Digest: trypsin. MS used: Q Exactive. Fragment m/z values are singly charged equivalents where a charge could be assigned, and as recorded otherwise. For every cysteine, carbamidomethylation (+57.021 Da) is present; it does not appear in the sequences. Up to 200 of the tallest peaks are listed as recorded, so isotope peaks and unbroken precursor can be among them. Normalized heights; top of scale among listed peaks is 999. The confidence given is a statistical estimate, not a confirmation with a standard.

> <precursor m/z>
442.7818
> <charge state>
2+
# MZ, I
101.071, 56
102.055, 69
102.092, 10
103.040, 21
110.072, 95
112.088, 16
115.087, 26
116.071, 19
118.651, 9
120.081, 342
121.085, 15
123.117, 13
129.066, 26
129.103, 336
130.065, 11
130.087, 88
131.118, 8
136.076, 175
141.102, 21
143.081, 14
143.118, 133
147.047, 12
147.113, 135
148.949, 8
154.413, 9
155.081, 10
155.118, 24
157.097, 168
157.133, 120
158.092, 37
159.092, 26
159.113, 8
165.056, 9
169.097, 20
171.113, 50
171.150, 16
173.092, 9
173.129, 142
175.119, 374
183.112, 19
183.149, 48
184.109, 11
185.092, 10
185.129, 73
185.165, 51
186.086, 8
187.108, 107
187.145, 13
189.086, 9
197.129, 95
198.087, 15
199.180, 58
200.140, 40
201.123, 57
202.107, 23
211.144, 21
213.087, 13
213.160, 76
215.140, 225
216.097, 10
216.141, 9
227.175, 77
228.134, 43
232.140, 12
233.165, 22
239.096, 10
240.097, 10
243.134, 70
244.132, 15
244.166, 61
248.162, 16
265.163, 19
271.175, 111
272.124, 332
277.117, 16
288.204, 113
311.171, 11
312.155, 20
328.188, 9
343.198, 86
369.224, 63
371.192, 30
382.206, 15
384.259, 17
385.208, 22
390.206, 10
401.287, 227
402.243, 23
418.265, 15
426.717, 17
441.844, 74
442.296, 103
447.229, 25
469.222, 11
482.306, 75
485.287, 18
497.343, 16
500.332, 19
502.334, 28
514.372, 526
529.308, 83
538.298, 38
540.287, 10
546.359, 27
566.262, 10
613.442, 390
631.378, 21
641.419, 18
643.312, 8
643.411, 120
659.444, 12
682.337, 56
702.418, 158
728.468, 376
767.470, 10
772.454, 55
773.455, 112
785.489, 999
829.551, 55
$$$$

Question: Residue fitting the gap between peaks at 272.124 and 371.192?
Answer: Gap: 99.068 | Match: valine (V) | Residue mass: 99.068

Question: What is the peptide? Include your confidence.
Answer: VGDVILLR (very strong, 99%)

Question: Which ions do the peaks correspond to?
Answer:
- y1, 175.119
- y2, 288.204
- y3, 401.287
- y4, 514.372
- y5, 613.442
- y6, 728.468
- y7, 785.489
- b2, 157.097
- b3, 272.124
- b4, 371.192
- y1-NH3, 158.092
- y2-NH3, 271.175
- y3-NH3, 384.259
- y4-NH3, 497.343
- a2, 129.103
- a3, 244.132
- a4, 343.198
- VI-CO internal, 185.165
- IL-CO internal, 199.180
- VI internal, 213.160
- IL internal, 227.175
- DVI internal, 328.188
- GDVI internal, 385.208
- immonium R-NH3, 112.088